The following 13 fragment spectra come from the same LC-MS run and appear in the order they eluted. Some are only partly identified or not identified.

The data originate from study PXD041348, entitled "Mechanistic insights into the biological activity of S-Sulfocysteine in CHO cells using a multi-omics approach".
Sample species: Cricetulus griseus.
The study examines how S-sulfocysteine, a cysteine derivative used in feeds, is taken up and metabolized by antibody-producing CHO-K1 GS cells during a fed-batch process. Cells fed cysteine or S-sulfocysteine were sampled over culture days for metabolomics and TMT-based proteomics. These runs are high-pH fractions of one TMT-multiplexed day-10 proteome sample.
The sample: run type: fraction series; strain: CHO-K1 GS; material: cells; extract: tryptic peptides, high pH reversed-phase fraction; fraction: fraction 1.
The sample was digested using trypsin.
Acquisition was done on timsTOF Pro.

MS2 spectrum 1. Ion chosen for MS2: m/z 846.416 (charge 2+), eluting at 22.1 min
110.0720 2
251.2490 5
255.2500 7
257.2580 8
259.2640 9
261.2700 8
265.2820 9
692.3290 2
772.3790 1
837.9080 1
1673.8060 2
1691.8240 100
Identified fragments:
y6	692.3290
b4	772.3790
precursor-NH3^2	837.9080
precursor	1691.8240
imm(H)	110.0720
Best candidate: (+304.21)-HSQDLDQSSQSR
P(correct): 0.60

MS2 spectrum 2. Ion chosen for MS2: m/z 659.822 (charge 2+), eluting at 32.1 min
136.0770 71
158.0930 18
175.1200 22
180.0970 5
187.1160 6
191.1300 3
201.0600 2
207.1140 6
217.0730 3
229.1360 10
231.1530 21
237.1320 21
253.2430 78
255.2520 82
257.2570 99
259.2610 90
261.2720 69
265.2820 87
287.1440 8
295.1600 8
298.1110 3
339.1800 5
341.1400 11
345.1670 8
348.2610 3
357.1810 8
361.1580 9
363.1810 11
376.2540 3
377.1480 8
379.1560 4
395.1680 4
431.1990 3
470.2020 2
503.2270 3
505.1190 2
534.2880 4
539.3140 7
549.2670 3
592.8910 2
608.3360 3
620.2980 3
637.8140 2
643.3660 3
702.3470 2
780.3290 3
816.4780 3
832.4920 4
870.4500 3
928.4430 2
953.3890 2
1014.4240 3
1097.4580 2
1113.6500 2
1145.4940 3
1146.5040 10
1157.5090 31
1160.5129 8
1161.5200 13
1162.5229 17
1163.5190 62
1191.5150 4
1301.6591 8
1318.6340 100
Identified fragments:
y1	175.1200
y5	620.2980
y6	780.3290
b1	376.2540
b2	539.3140
b5	928.4430
y1-NH3	158.0930
a1	348.2610
precursor	1318.6340
imm(Y)	136.0770
Best candidate: (+304.21)-AYC(+57.02)TQSER
P(correct): 0.90
Modifications: a TMTpro tag on the N-terminus and carbamidomethylation on C3 | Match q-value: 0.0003

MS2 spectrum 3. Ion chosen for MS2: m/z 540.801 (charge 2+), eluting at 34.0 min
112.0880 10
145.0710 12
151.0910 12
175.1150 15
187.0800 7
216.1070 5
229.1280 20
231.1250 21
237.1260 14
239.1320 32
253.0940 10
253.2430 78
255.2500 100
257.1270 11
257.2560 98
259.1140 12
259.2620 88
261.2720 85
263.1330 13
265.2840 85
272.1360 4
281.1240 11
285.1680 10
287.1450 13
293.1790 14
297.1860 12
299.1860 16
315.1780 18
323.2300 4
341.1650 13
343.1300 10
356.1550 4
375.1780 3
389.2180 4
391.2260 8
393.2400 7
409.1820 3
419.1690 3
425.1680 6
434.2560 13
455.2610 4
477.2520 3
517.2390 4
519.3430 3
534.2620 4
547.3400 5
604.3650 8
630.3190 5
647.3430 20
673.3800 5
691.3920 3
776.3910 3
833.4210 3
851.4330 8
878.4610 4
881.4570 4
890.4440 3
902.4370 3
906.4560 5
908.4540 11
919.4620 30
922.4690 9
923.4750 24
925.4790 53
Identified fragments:
y5	534.2620
y6	647.3430
b1	434.2560
b2	547.3400
b3	604.3650
b4	691.3920
y2-NH3	272.1360
y5-NH3	517.2390
y6-NH3	630.3190
b4-H2O	673.3800
a2	519.3430
imm(R-NH3)	112.0880
Best candidate: (+304.21)-EIGSTNR
P(correct): 0.90
Modifications: a TMTpro tag on the N-terminus | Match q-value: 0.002

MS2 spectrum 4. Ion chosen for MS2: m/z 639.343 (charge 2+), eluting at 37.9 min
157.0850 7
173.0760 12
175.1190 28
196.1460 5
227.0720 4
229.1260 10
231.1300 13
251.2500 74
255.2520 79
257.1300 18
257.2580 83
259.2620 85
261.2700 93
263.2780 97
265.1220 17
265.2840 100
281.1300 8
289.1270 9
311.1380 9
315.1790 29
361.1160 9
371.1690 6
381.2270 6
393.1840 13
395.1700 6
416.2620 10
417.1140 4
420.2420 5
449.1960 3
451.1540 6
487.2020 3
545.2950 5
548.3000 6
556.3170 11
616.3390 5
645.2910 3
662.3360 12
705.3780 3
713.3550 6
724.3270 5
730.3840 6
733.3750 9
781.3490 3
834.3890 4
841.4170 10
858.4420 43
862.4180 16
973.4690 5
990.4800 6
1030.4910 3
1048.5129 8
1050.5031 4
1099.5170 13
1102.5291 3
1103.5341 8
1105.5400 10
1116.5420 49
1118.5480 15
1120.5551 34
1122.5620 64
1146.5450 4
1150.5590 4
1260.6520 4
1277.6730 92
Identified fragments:
y1	175.1190
y3	416.2620
y4	545.2950
y5	616.3390
y6	730.3840
y7	858.4420
b1	420.2420
b2	548.3000
b3	662.3360
b4	733.3750
b5	862.4180
b6	990.4800
y6-NH3	713.3550
y7-NH3	841.4170
precursor	1277.6730
Best candidate: (+304.21)-DQNAEQIR
P(correct): 0.90
Modifications: a TMTpro tag on the N-terminus | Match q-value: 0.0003

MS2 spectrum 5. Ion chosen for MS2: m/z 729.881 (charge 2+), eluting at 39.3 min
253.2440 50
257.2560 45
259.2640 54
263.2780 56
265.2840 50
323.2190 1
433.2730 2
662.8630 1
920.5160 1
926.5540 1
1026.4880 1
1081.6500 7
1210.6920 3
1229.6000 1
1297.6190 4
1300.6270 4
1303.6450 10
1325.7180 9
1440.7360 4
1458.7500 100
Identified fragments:
y6	1026.4880
b1	433.2730
b4	1081.6500
b5	1210.6920
b6	1325.7180
precursor	1458.7500
Best candidate: (+304.21)-QK(+304.21)TDEDD
P(correct): 0.90
Modifications: a TMTpro tag on the N-terminus and a TMTpro tag on K2 | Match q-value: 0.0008

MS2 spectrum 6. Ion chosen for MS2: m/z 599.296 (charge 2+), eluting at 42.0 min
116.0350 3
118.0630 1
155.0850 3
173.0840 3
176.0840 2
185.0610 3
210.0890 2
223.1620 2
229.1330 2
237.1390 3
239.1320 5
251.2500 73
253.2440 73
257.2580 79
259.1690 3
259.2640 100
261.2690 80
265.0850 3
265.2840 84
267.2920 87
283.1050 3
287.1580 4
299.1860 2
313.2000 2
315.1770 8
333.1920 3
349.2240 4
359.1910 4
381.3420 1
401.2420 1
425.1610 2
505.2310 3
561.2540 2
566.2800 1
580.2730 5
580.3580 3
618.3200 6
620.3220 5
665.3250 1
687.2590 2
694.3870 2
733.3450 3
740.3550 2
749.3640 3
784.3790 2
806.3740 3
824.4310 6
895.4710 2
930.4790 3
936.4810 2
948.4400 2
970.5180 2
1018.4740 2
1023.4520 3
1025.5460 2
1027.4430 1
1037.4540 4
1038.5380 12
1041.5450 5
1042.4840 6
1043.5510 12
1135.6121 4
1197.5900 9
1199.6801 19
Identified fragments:
y3	333.1920
y5	505.2310
y6	618.3200
y7	733.3450
b2	580.2730
y3-H2O	315.1770
precursor	1197.5900
Best candidate: (+304.21)-C(+57.02)DIGDASR
P(correct): 0.90
Modifications: a TMTpro tag on the N-terminus and carbamidomethylation on C1 | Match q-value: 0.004

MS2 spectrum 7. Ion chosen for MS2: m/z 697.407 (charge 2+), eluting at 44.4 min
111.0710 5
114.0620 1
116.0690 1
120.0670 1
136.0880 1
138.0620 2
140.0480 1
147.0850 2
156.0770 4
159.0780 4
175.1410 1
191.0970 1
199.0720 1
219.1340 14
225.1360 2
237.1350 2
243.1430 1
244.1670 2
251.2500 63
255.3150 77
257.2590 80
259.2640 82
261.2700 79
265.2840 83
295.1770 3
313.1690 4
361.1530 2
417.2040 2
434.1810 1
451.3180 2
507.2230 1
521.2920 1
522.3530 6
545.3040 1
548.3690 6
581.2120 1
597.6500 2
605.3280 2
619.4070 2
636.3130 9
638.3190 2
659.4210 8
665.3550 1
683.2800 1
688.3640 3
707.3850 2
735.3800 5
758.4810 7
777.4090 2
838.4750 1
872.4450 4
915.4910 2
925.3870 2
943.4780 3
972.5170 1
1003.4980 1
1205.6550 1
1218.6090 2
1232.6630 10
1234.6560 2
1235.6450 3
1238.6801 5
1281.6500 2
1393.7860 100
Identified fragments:
y1	451.3180
y2	522.3530
y3	659.4210
y4	758.4810
b2	521.2920
b3	636.3130
b4	735.3800
b5	872.4450
b6	943.4780
a4	707.3850
precursor	1393.7860
Best candidate: (+304.21)-TDDVHAK(+304.21)
P(correct): 0.90
Modifications: a TMTpro tag on the N-terminus and a TMTpro tag on K7 | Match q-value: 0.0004

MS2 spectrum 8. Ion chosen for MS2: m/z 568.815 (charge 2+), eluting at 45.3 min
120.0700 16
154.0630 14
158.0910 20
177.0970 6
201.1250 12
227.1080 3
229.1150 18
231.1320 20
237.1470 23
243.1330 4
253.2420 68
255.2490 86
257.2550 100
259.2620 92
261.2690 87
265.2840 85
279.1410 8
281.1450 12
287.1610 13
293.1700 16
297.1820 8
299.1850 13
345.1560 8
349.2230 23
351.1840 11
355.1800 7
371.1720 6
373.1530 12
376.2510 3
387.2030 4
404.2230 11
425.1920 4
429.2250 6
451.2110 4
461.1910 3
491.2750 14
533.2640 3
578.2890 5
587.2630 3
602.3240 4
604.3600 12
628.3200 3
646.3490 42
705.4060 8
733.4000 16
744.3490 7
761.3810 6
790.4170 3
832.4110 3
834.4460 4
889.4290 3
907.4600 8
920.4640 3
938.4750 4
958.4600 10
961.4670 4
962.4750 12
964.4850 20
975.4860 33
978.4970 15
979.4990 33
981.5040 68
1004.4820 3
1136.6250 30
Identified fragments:
y3	404.2230
y4	533.2640
y5	646.3490
y6	761.3810
b1	376.2510
b2	491.2750
b3	604.3600
b4	733.4000
b5	834.4460
y1-NH3	158.0910
y6-NH3	744.3490
a4	705.4060
Best candidate: (+304.21)-ADLETQR
P(correct): 0.90
Modifications: a TMTpro tag on the N-terminus | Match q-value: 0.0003

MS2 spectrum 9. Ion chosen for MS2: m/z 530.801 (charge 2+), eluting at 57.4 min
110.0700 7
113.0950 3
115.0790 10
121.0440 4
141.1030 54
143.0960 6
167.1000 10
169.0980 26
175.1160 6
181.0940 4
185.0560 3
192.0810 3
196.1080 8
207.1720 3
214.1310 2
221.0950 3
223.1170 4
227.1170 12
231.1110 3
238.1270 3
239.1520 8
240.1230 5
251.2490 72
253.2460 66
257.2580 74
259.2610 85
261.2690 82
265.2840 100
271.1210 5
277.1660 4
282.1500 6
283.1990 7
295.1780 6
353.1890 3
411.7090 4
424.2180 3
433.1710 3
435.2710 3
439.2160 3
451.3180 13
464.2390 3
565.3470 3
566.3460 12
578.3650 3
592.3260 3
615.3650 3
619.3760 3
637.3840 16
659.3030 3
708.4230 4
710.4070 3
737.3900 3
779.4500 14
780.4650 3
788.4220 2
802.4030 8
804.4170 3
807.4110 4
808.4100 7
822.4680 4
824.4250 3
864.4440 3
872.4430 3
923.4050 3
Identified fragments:
y1	451.3180
y2	566.3460
y3	637.3840
y4	708.4230
y5	779.4500
b3	282.1500
b4	353.1890
b5	424.2180
y3-H2O	619.3760
Best candidate: (+42.01)-AAPAAADK(+304.21)
P(correct): 0.90
Modifications: acetylation on the N-terminus and a TMTpro tag on K8 | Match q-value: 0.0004

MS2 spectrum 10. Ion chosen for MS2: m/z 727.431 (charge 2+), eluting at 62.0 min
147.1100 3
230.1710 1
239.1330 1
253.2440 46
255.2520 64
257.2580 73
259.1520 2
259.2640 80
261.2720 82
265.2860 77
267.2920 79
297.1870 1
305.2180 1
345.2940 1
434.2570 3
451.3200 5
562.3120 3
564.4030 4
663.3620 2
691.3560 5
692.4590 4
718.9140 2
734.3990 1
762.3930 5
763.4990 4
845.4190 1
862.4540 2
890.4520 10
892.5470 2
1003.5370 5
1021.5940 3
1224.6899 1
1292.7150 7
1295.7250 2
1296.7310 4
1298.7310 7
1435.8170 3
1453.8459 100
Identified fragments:
y1	451.3200
y2	564.4030
y3	692.4590
y4	763.4990
y5	892.5470
b1	434.2570
b2	562.3120
b3	691.3560
b4	762.3930
b5	890.4520
b6	1003.5370
a3	663.3620
a4	734.3990
a5	862.4540
precursor-NH3^2	718.9140
precursor	1453.8459
Best candidate: (+304.21)-EQEAQIK(+304.21)
P(correct): 0.90
Modifications: a TMTpro tag on the N-terminus and a TMTpro tag on K7 | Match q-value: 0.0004

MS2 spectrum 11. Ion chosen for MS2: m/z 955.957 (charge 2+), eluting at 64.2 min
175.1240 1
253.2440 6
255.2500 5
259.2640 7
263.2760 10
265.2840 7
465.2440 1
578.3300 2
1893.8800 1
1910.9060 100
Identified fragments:
b1	465.2440
b2	578.3300
precursor	1910.9060
Best candidate: (+304.21)-C(+57.02)LPSEEAQSEETAR
P(correct): 0.60

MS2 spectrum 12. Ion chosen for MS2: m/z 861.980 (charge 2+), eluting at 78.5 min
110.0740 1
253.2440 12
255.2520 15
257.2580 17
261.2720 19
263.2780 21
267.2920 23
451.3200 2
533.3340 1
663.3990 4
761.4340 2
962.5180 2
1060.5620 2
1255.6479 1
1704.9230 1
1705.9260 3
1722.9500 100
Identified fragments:
y1	451.3200
y3	663.3990
y6	962.5180
b2	533.3340
b4	761.4340
b7	1060.5620
precursor	1722.9500
Best candidate: (+304.21)-EVLDANNPDK(+304.21)
P(correct): 0.90
Modifications: a TMTpro tag on the N-terminus and a TMTpro tag on K10 | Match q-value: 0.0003

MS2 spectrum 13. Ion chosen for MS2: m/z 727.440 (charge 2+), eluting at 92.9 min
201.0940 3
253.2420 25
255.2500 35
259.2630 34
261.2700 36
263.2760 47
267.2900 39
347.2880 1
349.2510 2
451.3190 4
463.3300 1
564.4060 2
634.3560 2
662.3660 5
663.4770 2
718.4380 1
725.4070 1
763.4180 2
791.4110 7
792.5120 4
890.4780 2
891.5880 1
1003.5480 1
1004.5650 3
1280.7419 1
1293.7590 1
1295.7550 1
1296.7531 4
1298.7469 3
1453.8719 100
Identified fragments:
y1	451.3190
y2	564.4060
y3	663.4770
y4	792.5120
y5	891.5880
b3	662.3660
b4	791.4110
b5	890.4780
b6	1003.5480
a4	763.4180
precursor-H2O^2	718.4380
precursor	1453.8719
Best candidate: (+304.21)-EEVEVLK(+304.21)
P(correct): 0.90
Modifications: a TMTpro tag on the N-terminus and a TMTpro tag on K7 | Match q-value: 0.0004